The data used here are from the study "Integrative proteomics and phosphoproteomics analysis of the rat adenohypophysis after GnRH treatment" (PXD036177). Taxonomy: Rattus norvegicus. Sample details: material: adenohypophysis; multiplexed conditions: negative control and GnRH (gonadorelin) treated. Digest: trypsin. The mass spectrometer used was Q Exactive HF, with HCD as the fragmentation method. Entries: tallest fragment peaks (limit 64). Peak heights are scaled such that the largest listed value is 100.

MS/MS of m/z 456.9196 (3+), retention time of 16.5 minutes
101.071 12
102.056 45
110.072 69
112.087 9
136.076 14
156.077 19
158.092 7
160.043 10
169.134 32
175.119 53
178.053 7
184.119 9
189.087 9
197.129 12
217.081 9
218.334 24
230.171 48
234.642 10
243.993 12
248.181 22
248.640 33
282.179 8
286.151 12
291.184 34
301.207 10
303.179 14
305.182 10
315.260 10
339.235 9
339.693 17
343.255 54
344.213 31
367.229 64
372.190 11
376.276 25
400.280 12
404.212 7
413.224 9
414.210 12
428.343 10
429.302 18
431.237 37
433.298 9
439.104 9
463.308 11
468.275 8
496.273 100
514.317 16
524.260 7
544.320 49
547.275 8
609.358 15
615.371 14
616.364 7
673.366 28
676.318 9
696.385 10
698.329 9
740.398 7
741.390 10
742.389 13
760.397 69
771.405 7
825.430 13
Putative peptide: (tmt)-HEISELQQR (confidence 99%)
Modified residues: a TMT 6/10/11-plex tag on the N-terminus
Calculated monoisotopic mass: 1367.7360 Da
Matched intensity: 62%
Backbone bonds with an ion: 8 of 8
Organism: Rattus norvegicus
Stretches of unproven order: none
Ions assigned: 101.071 = imm Q | 102.056 = imm E | 110.072 = imm H | 112.087 = imm R-NH3 | 158.092 = y1-NH3 | 175.119 = y1 | 184.119 = b1^2 | 189.087 = internal-SE-CO | 217.081 = internal-SE | 230.171 = cleaved tag | 248.640 = b2^2 | 286.151 = y2-NH3 | 303.179 = y2 | 305.182 = b3^2 | 339.235 = a1 | 339.693 = b4-H2O^2 | 367.229 = b1 | 372.190 = y6-NH3^2 | 404.212 = b5-H2O^2 | 413.224 = b5^2 | 414.210 = y3-NH3 | 431.237 = y3 | 468.275 = a2 | 496.273 = b2 | 544.320 = y4 | 609.358 = b3 | 673.366 = y5 | 696.385 = b4 | 742.389 = y6-H2O | 760.397 = y6 | 825.430 = b5